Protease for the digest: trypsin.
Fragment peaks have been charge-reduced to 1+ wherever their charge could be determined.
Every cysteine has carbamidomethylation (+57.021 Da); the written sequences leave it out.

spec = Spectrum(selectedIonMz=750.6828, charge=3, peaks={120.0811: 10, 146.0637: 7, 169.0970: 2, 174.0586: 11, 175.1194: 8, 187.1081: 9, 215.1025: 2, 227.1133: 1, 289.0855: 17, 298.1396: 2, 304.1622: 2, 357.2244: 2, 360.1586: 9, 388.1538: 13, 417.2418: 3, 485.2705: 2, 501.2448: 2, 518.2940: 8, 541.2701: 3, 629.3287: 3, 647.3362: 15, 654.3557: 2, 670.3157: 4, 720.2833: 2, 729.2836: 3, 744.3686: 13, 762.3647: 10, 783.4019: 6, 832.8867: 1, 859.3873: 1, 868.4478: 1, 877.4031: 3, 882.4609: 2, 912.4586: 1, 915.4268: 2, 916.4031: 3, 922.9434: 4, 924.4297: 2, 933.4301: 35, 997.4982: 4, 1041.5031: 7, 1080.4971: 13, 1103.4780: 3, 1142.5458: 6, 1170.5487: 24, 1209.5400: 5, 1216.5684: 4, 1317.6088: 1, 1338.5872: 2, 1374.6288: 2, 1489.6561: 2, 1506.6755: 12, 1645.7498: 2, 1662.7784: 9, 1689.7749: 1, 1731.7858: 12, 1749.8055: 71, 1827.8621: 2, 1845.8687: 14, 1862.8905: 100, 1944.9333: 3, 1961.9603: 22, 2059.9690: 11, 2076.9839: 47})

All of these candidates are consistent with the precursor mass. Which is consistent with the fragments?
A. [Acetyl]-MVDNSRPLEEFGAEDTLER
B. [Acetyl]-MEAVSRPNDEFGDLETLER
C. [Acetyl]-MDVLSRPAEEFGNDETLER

The answer is [Acetyl]-MDVLSRPAEEFGNDETLER, option C. Ion types: b and y; matched: 9 for A, 7 for B and 25 for C.

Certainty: firm
Fragment ions:
- 175.1194: y1+ +R
- 304.1622: y2+ +E
- 417.2418: y3+ +L
- 518.2940: y4+ +T
- 647.3362: y5+ +E
- 762.3647: y6+ +D
- 933.4301: y8+ +GN
- 1080.4971: y9+ +F
- 1209.5400: y10+ +E
- 1338.5872: y11+ +E
- 1506.6755: y13+ +PA
- 1662.7784: y14+ +R
- 1749.8055: y15+ +S
- 1862.8905: y16+ +L
- 1961.9603: y17+ +V
- 2076.9839: y18+ +D
- 174.0586: b1+ +[Acetyl]-M
- 289.0855: b2+ +D
- 388.1538: b3+ +V
- 744.3686: b6+ +LSR
- 912.4586: b8+ +PA
- 1041.5031: b9+ +E
- 1170.5487: b10+ +E
- 1317.6088: b11+ +F
- 1374.6288: b12+ +G
- 629.3287: y5-H2O+
- 859.3873: y7-NH3+
- 916.4031: y8-NH3+
- 1489.6561: y13-NH3+
- 1645.7498: y14-NH3+
- 1731.7858: y15-H2O+
- 1845.8687: y16-NH3+
- 922.9434: y16-H2O++
- 1944.9333: y17-NH3+
- 2059.9690: y18-NH3+
- 146.0637: a1+
- 360.1586: a3+
- 1142.5458: a10+
- 169.0970: internal PA
- 187.1081: internal DV-CO
- 215.1025: internal DV
- 298.1396: internal PAE
- 357.2244: internal LSR
- 120.0811: imm. F